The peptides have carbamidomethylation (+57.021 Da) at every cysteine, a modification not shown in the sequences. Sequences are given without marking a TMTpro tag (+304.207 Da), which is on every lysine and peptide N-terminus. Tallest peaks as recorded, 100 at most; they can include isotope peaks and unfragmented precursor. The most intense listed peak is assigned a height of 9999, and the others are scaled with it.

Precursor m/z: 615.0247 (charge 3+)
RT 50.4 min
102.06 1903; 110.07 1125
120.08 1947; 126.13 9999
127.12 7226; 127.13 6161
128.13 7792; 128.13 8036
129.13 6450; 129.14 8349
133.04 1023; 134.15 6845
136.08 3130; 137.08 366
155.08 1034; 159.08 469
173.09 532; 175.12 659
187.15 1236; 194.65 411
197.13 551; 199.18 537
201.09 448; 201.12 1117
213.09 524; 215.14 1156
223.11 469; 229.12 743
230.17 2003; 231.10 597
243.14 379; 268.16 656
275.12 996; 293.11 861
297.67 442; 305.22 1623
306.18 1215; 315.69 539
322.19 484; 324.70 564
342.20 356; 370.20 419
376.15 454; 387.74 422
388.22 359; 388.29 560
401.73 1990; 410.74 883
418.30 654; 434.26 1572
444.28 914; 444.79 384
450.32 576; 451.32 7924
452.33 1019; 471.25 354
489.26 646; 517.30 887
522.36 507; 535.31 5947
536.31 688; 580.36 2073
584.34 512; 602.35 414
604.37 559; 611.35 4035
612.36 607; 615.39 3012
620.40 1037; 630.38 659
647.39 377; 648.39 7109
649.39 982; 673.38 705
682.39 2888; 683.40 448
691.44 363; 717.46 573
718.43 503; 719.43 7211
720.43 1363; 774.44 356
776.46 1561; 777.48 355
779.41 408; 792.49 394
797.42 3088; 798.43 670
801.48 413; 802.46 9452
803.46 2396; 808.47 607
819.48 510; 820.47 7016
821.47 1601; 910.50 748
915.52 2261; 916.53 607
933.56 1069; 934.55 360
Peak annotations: [(451.32, "y1 +K"), (611.35, "y2 +C"), (306.18, "y2^2"), (682.39, "y3 +A"), (797.42, "y4 +D"), (910.50, "y5 +L"), (434.26, "b1 +E"), (535.31, "b2 +T"), (648.39, "b3 +L"), (719.43, "b4 +A"), (820.47, "b5 +T"), (933.56, "b6 +L"), (297.67, "y2-NH3^2"), (779.41, "y4-H2O"), (517.30, "b2-H2O"), (630.38, "b3-H2O"), (802.46, "b5-H2O"), (620.40, "a3"), (691.44, "a4"), (155.08, "internal AT-H2O"), (173.09, "internal AT"), (187.15, "internal TL-CO"), (197.13, "internal TL-H2O"), (201.12, "internal LD-CO"), (215.14, "internal TL"), (229.12, "internal LD"), (342.20, "internal LLD"), (102.06, "immonium E"), (133.04, "immonium C(cam)"), (305.22, "cleaved tag"), (126.13, "reporter"), (127.12, "reporter"), (127.13, "reporter"), (128.13, "reporter"), (128.13, "reporter"), (129.13, "reporter"), (129.14, "reporter"), (134.15, "reporter"), (452.33, "y1 iso1"), (536.31, "b2 iso1"), (612.36, "y2 iso1"), (649.39, "b3 iso1"), (720.43, "b4 iso1"), (803.46, "b5-H2O iso1"), (821.47, "b5 iso1")]
Assignment: ETLATLLDACK - near certain
Calculated monoisotopic mass: 1842.0418 Da | Mass error: +5.7 ppm | Matched intensity: 77% | Protein's organism: Mus musculus | Neutral mass: 1842.052 Da

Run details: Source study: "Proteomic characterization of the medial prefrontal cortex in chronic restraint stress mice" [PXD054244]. Origin (species): Mus musculus. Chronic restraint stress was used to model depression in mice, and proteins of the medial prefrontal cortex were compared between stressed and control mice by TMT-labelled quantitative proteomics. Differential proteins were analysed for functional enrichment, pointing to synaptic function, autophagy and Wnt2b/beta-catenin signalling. The sample: material: medial prefrontal cortex. The digestion used trypsin. Data were collected on Orbitrap Fusion Lumos.